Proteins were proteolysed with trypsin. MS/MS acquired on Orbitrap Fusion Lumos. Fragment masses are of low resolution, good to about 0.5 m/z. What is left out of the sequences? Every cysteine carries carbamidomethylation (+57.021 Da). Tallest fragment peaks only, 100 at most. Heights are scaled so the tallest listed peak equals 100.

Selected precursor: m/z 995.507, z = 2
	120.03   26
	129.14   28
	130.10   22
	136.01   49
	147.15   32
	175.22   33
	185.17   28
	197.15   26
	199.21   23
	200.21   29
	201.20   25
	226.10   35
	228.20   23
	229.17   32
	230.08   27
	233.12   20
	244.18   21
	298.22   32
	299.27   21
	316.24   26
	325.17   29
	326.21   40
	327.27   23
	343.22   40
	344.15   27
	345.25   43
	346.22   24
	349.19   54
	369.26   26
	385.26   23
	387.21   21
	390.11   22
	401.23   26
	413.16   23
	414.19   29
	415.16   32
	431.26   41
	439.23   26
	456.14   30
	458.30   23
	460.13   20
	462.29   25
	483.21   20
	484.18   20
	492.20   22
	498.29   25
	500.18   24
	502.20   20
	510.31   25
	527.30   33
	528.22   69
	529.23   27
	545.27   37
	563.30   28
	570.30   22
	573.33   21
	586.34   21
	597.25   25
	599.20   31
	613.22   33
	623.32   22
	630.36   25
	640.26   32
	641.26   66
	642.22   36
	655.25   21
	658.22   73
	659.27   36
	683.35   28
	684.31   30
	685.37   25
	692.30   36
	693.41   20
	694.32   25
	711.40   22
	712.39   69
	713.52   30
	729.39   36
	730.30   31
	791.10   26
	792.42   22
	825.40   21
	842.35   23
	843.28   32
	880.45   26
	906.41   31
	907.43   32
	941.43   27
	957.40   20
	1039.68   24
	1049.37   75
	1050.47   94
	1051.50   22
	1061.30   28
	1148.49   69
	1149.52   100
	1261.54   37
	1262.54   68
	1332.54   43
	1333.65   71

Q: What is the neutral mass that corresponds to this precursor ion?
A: Computed: 1988.999 Da. Method: (m/z − 1.00728) × 2.

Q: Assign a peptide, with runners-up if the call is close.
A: SDLDNLALVE[Methyl]DVETIMAK
Probability: 90%

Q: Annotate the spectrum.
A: {"y1": 147.15, "b3": 316.24, "y3": 349.19, "b4-H2O": 413.16, "b4": 431.26, "y4": 462.29, "b5-NH3": 528.22, "b5-NH3 iso1": 529.23, "b5": 545.27, "y5": 563.30, "a6": 630.36, "b6-H2O": 640.26, "b6-NH3": 641.26, "b6-NH3 iso1": 642.22, "b6": 658.22, "b6 iso1": 659.27, "y6": 692.30, "y6 iso1": 693.41, "b7-H2O": 711.40, "b7": 729.39, "b8-NH3": 825.40, "b8": 842.35, "y8": 906.41, "b9": 941.43, "y9": 1049.37, "y10": 1148.49, "y11": 1261.54, "y12": 1332.54}

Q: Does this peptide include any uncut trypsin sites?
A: It has none.

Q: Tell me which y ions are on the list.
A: y1, y3, y4, y5, y6, y8, y9, y10, y11 and y12.

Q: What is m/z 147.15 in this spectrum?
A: Identity of m/z 147.15: y1 - the last residue (K), charge 1+.

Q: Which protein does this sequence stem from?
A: Uncharacterized protein (SPN3US_0078, G5DEH1), residues 340 to 357.